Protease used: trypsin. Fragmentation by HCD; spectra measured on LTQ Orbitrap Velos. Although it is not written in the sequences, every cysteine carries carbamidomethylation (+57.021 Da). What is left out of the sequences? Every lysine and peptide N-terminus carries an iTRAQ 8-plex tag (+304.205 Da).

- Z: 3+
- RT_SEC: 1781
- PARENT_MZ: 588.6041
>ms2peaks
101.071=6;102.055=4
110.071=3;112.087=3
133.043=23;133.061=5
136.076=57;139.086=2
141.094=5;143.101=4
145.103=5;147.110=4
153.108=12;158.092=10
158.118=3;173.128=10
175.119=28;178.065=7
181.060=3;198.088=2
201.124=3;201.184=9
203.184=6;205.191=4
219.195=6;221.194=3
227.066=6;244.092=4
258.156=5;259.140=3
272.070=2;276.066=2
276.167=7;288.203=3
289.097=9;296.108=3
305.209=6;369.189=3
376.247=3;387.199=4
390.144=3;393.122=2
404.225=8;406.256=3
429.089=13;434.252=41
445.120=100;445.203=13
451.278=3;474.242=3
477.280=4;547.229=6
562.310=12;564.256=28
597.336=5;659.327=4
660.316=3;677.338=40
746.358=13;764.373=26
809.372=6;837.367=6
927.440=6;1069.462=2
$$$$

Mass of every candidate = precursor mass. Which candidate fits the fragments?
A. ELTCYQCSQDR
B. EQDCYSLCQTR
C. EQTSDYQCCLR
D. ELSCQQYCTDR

Final answer: B, EQDCYSLCQTR. The b and y ions that match come to 2 for A, 10 for B, 4 for C and 2 for D.

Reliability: 99%
Matched peaks: 101.071 imm(Q), 102.055 imm(E), 112.087 imm(R-17), 133.043 imm(C(cam)), 136.076 imm(Y), 158.092 y1-17, 173.128 internal-SL-28, 175.119 y1, 201.124 internal-SL, 244.092 internal-QD, 258.156 y2-18, 259.140 y2-17, 276.066 internal-DC, 276.167 y2, 289.097 internal-CQ, 305.209 intact tag, 387.199 y3-17, 390.144 internal-CQT, 404.225 y3, 406.256 a1, 434.252 b1, 547.229 y4-17, 562.310 b2, 564.256 y4, 659.327 b3-18, 660.316 b3-17, 677.338 b3, 746.358 y6-18, 764.373 y6, 809.372 a4, 837.367 b4, 927.440 y7, 1069.462 b6-18